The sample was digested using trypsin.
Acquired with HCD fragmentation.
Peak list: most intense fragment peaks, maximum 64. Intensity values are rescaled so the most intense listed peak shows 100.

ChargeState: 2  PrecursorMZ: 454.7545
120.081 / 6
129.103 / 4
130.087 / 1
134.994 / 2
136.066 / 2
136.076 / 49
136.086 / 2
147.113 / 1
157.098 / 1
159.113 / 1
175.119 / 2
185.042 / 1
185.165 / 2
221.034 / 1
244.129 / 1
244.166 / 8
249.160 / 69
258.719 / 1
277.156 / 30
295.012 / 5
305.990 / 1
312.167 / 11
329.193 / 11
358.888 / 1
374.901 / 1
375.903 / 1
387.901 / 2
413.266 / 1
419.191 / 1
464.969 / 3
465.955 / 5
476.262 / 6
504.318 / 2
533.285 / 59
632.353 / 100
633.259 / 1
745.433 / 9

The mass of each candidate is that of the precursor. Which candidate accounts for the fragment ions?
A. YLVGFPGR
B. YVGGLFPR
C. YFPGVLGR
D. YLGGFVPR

A. Matched b and y ions per candidate: 7 for A, 2 for B, 2 for C and 4 for D.

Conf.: very strong, 99%
Assignments: y6 632.353, a2 249.160, y5 533.285, Imm-Y 136.076, b2 277.156, y3 329.193, y3-NH3 312.167, y7 745.433, y4 476.262, Imm-F 120.081, internal-VG-CO 129.103, y1 175.119, internal-VG 157.098